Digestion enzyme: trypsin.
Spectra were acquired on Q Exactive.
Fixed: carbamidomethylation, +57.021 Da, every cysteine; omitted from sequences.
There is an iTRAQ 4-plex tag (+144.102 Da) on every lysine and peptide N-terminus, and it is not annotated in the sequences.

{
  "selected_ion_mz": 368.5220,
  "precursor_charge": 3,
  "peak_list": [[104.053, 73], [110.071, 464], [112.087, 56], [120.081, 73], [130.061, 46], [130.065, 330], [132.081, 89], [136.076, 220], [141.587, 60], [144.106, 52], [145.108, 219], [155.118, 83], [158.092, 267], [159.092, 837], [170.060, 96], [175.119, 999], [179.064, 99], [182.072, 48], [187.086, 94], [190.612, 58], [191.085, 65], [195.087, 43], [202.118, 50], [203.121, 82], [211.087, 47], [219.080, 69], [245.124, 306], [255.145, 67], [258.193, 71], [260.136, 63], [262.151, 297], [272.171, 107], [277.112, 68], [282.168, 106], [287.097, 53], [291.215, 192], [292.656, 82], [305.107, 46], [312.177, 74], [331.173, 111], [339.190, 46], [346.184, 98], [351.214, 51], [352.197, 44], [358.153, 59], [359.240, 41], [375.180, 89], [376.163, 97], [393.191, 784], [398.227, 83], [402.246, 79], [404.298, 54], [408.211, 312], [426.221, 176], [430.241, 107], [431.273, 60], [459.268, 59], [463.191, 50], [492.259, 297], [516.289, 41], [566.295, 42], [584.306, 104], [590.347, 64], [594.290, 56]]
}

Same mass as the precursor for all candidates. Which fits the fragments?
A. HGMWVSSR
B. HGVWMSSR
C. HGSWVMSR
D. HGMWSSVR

C
Number of matched b and y ions: 5 for A, 5 for B, 8 for C and 4 for D.

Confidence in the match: 0.99
Interpreted peaks:
mz,ion
175.119,y1 +R
262.151,y2 +S
393.191,y3 +M
492.259,y4 +V
282.168,b1 +H
141.587,b1^2
339.190,b2 +G
426.221,b3 +S
158.092,y1-NH3
245.124,y2-NH3
375.180,y3-H2O
376.163,y3-NH3
408.211,b3-H2O
594.290,b4-H2O
398.227,a3
191.085,MS-CO internal
219.080,MS internal
104.053,imm. M
110.071,imm. H
112.087,imm. R-NH3
159.092,imm. W
145.108,cleaved tag